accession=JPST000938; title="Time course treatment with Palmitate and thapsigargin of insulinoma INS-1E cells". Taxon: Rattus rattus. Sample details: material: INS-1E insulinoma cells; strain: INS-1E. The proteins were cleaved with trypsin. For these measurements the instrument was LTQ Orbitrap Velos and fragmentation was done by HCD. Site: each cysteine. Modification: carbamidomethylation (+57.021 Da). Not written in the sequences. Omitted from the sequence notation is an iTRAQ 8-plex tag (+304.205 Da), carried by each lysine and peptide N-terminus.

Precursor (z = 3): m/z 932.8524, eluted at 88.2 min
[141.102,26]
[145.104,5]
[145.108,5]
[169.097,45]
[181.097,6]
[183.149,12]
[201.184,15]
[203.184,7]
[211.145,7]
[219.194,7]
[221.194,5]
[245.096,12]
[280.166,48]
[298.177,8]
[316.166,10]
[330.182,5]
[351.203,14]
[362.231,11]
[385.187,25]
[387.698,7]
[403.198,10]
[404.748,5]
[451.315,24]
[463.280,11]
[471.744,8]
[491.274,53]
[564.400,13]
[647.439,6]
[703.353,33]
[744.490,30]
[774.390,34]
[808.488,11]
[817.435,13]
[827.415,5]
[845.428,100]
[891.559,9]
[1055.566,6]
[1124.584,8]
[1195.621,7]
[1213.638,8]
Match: GEPDAAPLSAPAFSLIFPM[Oxidation]LK (confidence 0.99)
Molecular formula: C116[13C]14H206N28[15N]2O35S
Mass error: -1.4 ppm
Matched intensity: 84%
Backbone bonds with an ion: 10 of 20
Measured neutral mass: 2795.535 Da
Interpreted peaks: {"int(AP-CO)": 141.102, "int(AP)": 169.097, "int(PL-CO)": 183.149, "int(PL)": 211.145, "int(PM[Oxidation])": 245.096, "int(PLS-H2O)": 280.166, "int(PLS)": 298.177, "int(PAF)": 316.166, "b1+": 362.231, "int(PAFS)": 403.198, "y4++": 404.748, "y1+": 451.315, "a2+": 463.280, "b2+": 491.274, "y2+": 564.400, "y3-CH4SO+": 647.439, "b4+": 703.353, "y4-CH4SO+": 744.490, "b5+": 774.390, "y4+": 808.488, "a6+": 817.435, "b6-H2O+": 827.415, "b6+": 845.428, "y5-CH4SO+": 891.559, "b8+": 1055.566, "b9-H2O+": 1124.584, "b10-H2O+": 1195.621, "b10+": 1213.638}